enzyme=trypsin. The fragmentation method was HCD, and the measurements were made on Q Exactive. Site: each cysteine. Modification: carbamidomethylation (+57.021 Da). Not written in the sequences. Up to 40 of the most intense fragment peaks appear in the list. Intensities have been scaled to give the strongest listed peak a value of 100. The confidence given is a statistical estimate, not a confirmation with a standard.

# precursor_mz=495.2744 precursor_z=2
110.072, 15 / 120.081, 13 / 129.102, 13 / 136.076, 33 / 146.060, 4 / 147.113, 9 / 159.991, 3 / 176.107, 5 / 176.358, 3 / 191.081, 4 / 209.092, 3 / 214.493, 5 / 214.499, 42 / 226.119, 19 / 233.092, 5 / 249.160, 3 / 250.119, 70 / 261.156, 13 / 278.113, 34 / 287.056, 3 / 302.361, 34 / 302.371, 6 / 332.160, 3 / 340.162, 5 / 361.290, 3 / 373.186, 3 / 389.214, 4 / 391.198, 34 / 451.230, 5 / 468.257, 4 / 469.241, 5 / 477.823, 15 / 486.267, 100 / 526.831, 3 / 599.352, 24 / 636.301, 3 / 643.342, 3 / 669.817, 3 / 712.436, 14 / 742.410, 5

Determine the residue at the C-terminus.
Lysine, symbol K.

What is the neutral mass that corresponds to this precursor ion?
Evaluating 2 × (m/z − 1.00728) gives 988.534 Da.

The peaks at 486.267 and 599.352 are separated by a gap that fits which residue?
The residue matching the gap of 113.085 is leucine or isoleucine (L/I), residue mass 113.084.

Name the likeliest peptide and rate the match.
NYLIPQNK
P(correct): 0.99

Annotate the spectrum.
486.267 y4 | 250.119 a2 | 391.198 b3 | 278.113 b2 | 136.076 imm(Y) | 599.352 y5 | 226.119 int(PQ) | 712.436 y6 | 261.156 y2 | 129.102 y1-H2O | 147.113 y1 | 340.162 int(PQN) | 469.241 y4-NH3 | 468.257 y4-H2O | 389.214 y3 | 373.186 b3-H2O

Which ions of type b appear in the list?
b2 and b3.

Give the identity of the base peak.
That's y4 at m/z 486.267, in other words the last 4 residues (PQNK), charge 1+.

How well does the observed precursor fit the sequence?
Theoretical m/z = 495.2744, thus error = +0.1 ppm.